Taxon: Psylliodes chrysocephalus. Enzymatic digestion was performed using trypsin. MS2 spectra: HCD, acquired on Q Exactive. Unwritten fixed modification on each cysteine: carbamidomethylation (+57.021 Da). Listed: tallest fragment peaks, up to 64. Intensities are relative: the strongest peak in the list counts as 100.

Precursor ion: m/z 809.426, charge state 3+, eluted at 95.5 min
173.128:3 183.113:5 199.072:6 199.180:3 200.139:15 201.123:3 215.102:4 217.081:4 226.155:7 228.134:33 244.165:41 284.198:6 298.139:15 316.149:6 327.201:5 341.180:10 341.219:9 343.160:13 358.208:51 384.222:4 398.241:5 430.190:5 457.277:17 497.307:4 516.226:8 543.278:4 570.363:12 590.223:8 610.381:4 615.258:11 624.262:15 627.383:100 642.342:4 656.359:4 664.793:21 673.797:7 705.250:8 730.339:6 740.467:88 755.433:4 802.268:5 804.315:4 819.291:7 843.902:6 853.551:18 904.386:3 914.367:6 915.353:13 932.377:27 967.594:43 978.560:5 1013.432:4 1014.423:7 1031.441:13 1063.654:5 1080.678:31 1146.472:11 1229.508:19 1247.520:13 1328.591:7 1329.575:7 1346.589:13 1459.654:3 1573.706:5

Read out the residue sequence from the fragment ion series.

For the precursor at m/z 809.426 in charge state 3+, the neutral mass is 2425.256 Da.

y series, read from the C-terminus, starting from water plus a proton (19.018):
y2 244.165: +225.147 = a mass that would fit K + P
y3 358.208: +114.043 = N
y4 457.277: +99.069 = V
y5 570.363: +113.086 = L/I
y6 627.383: +57.020 = G
y7 740.467: +113.084 = L/I
y8 853.551: +113.084 = L/I
y9 967.594: +114.043 = N
y10 1080.678: +113.084 = L/I
MH+ exceeds the last y ion by 1345.59, corresponding to a gap that this step does not resolve

b series, read from the N-terminus, beginning at a proton (1.007):
b 228.134: +227.127 = a mass that would fit A + R, or L/I + N, or Q + V
b 343.160: +115.026 = D
b 430.190: +87.030 = S
b 590.223: +160.033 = C(+57.02)
b 705.250: +115.027 = D
b 819.291: +114.041 = N
b 932.377: +113.086 = L/I
b 1031.441: +99.064 = V
b 1146.472: +115.031 = D
b 1247.520: +101.048 = T
b 1346.589: +99.069 = V
b 1573.706: +227.117 = a mass that would fit L/I + N, or Q + V

Combined: [gap 227.127]DSCDNLVDTVLNLLGLVN[gap 225.147]. These steps give only the mass of each gap. Each L may be isoleucine.

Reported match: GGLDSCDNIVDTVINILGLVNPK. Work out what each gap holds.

227.127 = GGL (calculated 227.127)
225.147 = PK (calculated 225.148)
Total: 2425.252 Da calculated, 2425.256 Da from the precursor.

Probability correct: 99%
Peaks accounted for: 173.128 = internal TV-CO | 183.113 = internal TV-H2O | 199.072 = internal DT-H2O | 200.139 = a3 | 201.123 = internal TV | 215.102 = internal VD | 217.081 = internal DT | 226.155 = y2-H2O | 228.134 = b3 | 244.165 = y2 | 284.198 = internal ILG | 298.139 = internal LDS-H2O | 316.149 = internal LDS | 327.201 = internal NIV | 341.180 = y3-NH3 | 341.219 = internal INI | 343.160 = b4 | 358.208 = y3 | 384.222 = internal GLVN | 398.241 = internal NILG | 430.190 = b5 | 457.277 = y4 | 570.363 = y5 | 590.223 = b6 | 627.383 = y6 | 705.250 = b7 | 740.467 = y7 | 802.268 = b8-NH3 | 819.291 = b8 | 853.551 = y8 | 904.386 = a9 | 914.367 = b9-H2O | 915.353 = b9-NH3 | 932.377 = b9 | 967.594 = y9 | 1013.432 = b10-H2O | 1014.423 = b10-NH3 | 1031.441 = b10 | 1063.654 = y10-NH3 | 1080.678 = y10 | 1146.472 = b11 | 1229.508 = b12-H2O | 1247.520 = b12 | 1346.589 = b13 | 1573.706 = b15